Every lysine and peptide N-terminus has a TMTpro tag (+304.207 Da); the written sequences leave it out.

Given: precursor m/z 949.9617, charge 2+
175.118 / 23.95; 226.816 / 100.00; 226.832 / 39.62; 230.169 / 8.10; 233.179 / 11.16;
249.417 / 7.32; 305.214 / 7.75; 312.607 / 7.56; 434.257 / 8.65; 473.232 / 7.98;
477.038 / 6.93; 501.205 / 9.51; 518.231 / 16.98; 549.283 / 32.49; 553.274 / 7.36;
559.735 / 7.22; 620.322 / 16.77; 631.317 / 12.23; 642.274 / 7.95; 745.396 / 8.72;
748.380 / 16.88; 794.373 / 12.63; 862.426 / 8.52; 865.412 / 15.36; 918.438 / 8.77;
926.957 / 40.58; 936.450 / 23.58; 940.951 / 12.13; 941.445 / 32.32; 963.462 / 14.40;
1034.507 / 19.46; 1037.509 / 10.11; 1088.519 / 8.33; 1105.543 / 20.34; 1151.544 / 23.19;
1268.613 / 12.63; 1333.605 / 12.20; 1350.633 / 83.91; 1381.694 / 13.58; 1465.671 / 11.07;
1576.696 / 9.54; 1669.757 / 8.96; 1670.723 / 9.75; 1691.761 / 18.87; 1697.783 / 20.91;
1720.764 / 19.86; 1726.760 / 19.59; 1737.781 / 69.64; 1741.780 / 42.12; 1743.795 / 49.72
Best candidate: T(+27.99)DAQNTAAYIGNGDR (fairly high)
Mods: formylation on T1; Precursor mass error: -0.1 ppm; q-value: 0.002; Precursor neutral mass: 1897.909 Da; Residues the ladder does not order: G11-D14
Annotation:
- 175.12: y1
- 518.23: y5
- 631.32: y6
- 794.37: y7
- 865.41: y8
- 936.45: y9
- 1037.51: y10
- 1151.54: y11
- 1350.63: y13
- 1465.67: y14
- 434.26: b1
- 549.28: b2
- 620.32: b3
- 748.38: b4
- 862.43: b5
- 963.46: b6
- 1034.51: b7
- 1105.54: b8
- 1268.61: b9
- 1381.69: b10
- 501.21: y5-NH3
- 918.44: y9-H2O
- 1333.61: y13-NH3
- 1088.52: b8-NH3
- 940.95: precursor-H2O++
- 941.45: precursor-NH3++
- 305.21: whole tag

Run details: Protease for the digest: trypsin. Mass spectrometer: Orbitrap Fusion Lumos.